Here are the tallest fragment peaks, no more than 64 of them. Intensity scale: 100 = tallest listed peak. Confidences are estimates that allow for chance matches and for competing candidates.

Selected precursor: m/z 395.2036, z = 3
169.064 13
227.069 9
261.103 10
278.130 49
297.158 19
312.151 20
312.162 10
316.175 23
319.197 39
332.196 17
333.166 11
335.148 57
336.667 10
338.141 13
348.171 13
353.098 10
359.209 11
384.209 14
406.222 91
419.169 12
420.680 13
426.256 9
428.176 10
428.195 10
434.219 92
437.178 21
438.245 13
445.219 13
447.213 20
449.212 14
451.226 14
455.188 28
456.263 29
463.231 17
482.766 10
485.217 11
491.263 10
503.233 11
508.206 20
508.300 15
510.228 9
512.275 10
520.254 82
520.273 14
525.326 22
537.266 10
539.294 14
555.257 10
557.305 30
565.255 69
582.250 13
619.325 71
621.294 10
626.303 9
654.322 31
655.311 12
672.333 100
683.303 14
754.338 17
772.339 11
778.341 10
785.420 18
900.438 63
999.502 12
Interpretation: SPVDIDTHTAK (99%)
Mass error: +0.8 ppm
Explained intensity: 29%
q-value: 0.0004
From protein: Carbonic anhydrase 2 (CA2, P00918)
Location: 29-39
Species: Homo sapiens
Measured neutral mass: 1182.589 Da
Order not shown by the fragments: S1-P2, T9-K11
Explained peaks: y6 at 672.333, y8 at 900.438, y3 at 319.197, y6-H2O at 654.322, y5 at 557.305, y4 at 456.263, int DTHT at 455.188, y7 at 785.420, y7-H2O^2 at 384.209, y5-H2O at 539.294, y4-H2O at 438.245, y9 at 999.502, y6-NH3 at 655.311, y6^2 at 336.667, b5 at 512.275, y9-H2O^2 at 491.263

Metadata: The sample was taken from Homo sapiens. Digestion protease: trypsin. Spectrometer: timsTOF Pro.